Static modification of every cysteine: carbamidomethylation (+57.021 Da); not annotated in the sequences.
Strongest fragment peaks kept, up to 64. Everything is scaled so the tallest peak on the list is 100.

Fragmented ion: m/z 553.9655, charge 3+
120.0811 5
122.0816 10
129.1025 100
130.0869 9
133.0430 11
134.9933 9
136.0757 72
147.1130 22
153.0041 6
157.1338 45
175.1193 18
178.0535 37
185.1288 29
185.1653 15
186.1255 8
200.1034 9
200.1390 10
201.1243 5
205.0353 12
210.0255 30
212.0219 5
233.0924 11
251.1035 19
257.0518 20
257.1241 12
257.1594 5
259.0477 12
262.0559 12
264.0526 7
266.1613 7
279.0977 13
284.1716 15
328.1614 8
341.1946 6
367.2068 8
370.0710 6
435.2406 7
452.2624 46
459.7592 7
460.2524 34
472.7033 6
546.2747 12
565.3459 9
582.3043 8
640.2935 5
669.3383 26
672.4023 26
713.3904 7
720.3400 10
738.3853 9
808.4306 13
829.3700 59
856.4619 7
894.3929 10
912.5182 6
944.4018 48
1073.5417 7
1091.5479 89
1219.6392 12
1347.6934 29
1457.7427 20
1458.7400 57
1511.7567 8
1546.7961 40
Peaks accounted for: y1 +K at 147.1130 | y2 +H at 284.1716 | y4 +PA at 452.2624 | y5 +L at 565.3459 | y8 +GGE at 808.4306 | y11 +PGE at 1091.5479 | y11(2+) at 546.2747 | y12 +K at 1219.6392 | y14 +GA at 1347.6934 | y15(2+) +Q at 738.3853 | y16 +A at 1546.7961 | b2 +IA at 185.1288 | y1-18 at 129.1025 | y1-17 at 130.0869 | y2-18 at 266.1613 | y4-17 at 435.2406 | y7-18(2+) at 367.2068 | y11-18 at 1073.5417 | y15-18 at 1457.7427 | y15-17 at 1458.7400 | a2 at 157.1338 | int(AQG) at 257.1241 | int(GAK) at 257.1594 | int(AQGA) at 328.1614
Candidate sequences:
* IAQGAKPGEGGELPAHK - 0.99
Mods: none | Molecular formula: C72H118N22O23 | Calculated mass: 1658.8740 Da | Precursor mass error: +0.4 ppm | Explained intensity: 49% | Cleavages seen: 10 of 16 | Protein match: Glutamate synthase [NADH] (GLT1, Q12680) | Observed mass: 1658.875 Da

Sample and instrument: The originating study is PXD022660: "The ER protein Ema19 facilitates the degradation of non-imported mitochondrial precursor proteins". The study covers Chlamydomonas reinhardtii and Saccharomyces cerevisiae. Recorded for this sample: material: cell lysate; medium: full medium with 2% glucose; extract: GFP-Trap co-immunoprecipitation, on-bead tryptic digest. Peptides were produced with trypsin as the protease. The data come from Q Exactive HF. Peaks come from MaxQuant's processed lists, in which most multiply charged fragments are given as 1+.